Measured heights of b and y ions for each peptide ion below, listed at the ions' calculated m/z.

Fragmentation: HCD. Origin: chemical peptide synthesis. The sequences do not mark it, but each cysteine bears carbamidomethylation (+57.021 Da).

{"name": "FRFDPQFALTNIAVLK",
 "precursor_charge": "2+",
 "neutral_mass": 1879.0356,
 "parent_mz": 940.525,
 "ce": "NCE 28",
 "Mz": [566.272,761.396,1314.778,725.878,260.197,810.930,359.265,1620.853,147.113,669.336,430.302,1521.785,1122.573,867.472,1009.489,1337.664,1450.748,938.452,561.790,612.314,1733.937,1223.621,505.248],
 "intensity": [100,56,55,45,37,24,17,17,16,16,13,13,12,11,10,10,10,9,8,8,7,5,4],
 "ion": ["b4","b13++","y12","b12++","y2","b14++","y3","b14","y1","b11++","y4","b13","b9","b15++","b8","b11","b12","b7","b9++","b10++","b15","b10","b8++"]}

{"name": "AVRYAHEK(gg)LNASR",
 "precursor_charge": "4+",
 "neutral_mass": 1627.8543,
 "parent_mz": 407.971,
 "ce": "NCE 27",
 "Mz": [333.188,262.151,447.231,591.823,535.281,349.690,414.212,698.373,560.315,561.314,175.119,827.416,394.884,486.924,648.844,167.098,357.189,490.277,519.946,570.299],
 "intensity": [100,61,43,26,22,19,17,14,11,11,10,8,7,7,7,5,3,3,3,3],
 "ion": ["y3","y2","y4","b9++","b8++","b6++","b7++","b6","y5","b5","y1","b7","b9+++","y11+++","b10++","y3++","b8+++","b4","y12+++","y9++"]}

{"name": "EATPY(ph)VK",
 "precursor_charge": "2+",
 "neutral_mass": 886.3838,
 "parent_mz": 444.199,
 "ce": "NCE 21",
 "Mz": [586.264,293.635,344.159,687.311,489.211,201.087,246.181,302.135,147.113,758.348],
 "intensity": [100,45,37,19,9,7,4,4,2,1],
 "ion": ["y4","y4++","y5++","y5","y3","b2","y2","b3","y1","y6"]}

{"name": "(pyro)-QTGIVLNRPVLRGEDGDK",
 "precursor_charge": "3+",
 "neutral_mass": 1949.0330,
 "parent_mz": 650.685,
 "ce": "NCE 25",
 "Mz": [816.447,902.471,784.431,319.161,734.897,147.113,383.193,678.355,482.261,758.933,434.188,543.283,844.958,665.901],
 "intensity": [100,89,58,47,37,29,24,15,11,11,7,6,6,5],
 "ion": ["b15++","b17++","y14++","y3","y13++","y1","b4","y12++","b5","b14++","y4","y10++","b16++","b12++"]}

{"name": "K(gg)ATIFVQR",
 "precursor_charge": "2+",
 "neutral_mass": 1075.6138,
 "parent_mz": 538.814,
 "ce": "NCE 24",
 "Mz": [763.446,314.182,549.314,662.398,834.483,528.314,415.230,175.119,303.178,402.246,774.451,902.509,675.382],
 "intensity": [100,37,32,20,20,16,15,12,12,12,8,8,7],
 "ion": ["y6","b2","y4","y5","y7","b4","b3","y1","y2","y3","b6","b7","b5"]}

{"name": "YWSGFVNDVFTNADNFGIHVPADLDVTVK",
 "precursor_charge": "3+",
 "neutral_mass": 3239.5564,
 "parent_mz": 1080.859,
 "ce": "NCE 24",
 "Mz": [1251.119,350.150,1087.050,1446.214,957.525,1300.653,1013.516,1194.098,1136.584,641.272,1402.698,740.340,437.182,962.992,1056.594,446.297,1142.526,1374.187,870.452,1068.479,147.113,347.229,674.408,812.938,905.970,969.410,1092.992,653.872],
 "intensity": [100,83,83,81,72,51,43,38,36,30,30,28,23,21,17,15,15,15,9,9,6,6,6,6,6,6,6,4],
 "ion": ["y23++","b2","y20++","y27++","y9","y24++","y19++","y22++","y21++","b5","y26++","b6","b3","y18++","y10","y4","b20++","y25++","y16++","b9","y1","y3","y6","y15++","y17++","b8","b19++","y12++"]}

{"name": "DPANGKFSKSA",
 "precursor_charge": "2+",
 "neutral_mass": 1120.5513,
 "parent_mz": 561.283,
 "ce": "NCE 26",
 "Mz": [503.769,473.243,516.759,838.442,177.087,284.124,724.399,213.087,455.243,909.479,398.167,539.282,817.384,945.479,392.214,305.182,419.725,730.352,455.188,583.283,667.377],
 "intensity": [100,16,16,16,12,12,12,10,9,9,7,6,6,6,4,3,3,3,2,2,2],
 "ion": ["y10++","b9++","b10++","y8","y2","b3","y7","b2","y9++","y9","b4","y5","b8","b9","y4","y3","y8++","b7","b5","b6","y6"]}

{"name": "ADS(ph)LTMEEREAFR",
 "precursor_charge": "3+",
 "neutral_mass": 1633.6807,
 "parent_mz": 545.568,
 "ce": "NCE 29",
 "Mz": [584.774,534.251,641.316,404.209,724.816,187.071,468.730,354.070,175.119,339.688,393.224,522.267,678.368,782.329],
 "intensity": [100,27,23,14,13,12,11,5,4,4,3,2,2,2],
 "ion": ["y9++","y8++","y10++","y6++","y11++","b2","y7++","b3","y1","y5++","y3","y4","y5","y12++"]}

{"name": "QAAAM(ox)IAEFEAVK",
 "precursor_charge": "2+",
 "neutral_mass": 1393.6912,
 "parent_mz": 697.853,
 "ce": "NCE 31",
 "Mz": [200.103,793.409,271.140,1195.603,906.493,1124.566,1053.529,722.372,147.113,593.329,342.177,317.218,246.181,446.261,489.213,527.268,602.297,673.334,562.786,802.376,949.445,1078.487],
 "intensity": [100,65,60,45,40,32,28,27,26,18,14,13,12,12,11,10,5,3,2,2,2,2],
 "ion": ["b2","y7","b3","y11","y8","y10","y9","y6","y1","y5","b4","y3","y2","y4","b5","y9++","b6","b7","y10++","b8","b9","b10"]}

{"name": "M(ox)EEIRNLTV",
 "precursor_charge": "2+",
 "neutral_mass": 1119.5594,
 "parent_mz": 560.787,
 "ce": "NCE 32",
 "Mz": [844.489,789.356,902.440,219.134,715.446,395.182,277.085,602.362,973.531,406.128,118.086,1003.488,451.724,502.247,675.313,338.160],
 "intensity": [100,69,65,64,62,52,46,40,38,33,32,25,24,15,9,5],
 "ion": ["y7","b6","b7","y2","y6","b6++","b2","y5","y8","b3","y1","b8","b7++","b8++","b5","b5++"]}

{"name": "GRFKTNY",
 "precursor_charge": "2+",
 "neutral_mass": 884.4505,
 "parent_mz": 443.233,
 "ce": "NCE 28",
 "Mz": [361.198,182.081,352.696,489.293,704.384,590.341,296.124,214.130,672.335,295.674,397.172],
 "intensity": [100,62,46,45,32,31,16,10,9,5,5],
 "ion": ["b3","y1","b6++","b4","b6","b5","y2","b2","y5","b5++","y3"]}

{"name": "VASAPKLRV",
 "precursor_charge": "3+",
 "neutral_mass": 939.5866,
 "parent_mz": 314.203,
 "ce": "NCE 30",
 "Mz": [306.713,612.419,515.366,387.271,342.232,421.266,683.456,171.113,385.748,412.261,770.488,274.187,258.187],
 "intensity": [100,80,30,27,18,16,15,11,11,10,9,7,4],
 "ion": ["y5++","y5","y4","y3","y6++","y8++","y6","b2","y7++","b8++","y7","y2","y4++"]}

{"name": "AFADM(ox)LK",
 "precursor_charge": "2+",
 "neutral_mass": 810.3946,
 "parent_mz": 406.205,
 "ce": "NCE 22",
 "Mz": [593.296,219.113,370.686,522.259,740.365,407.232,290.150],
 "intensity": [100,22,16,12,9,3,1],
 "ion": ["y5","b2","y6++","y4","y6","y3","b3"]}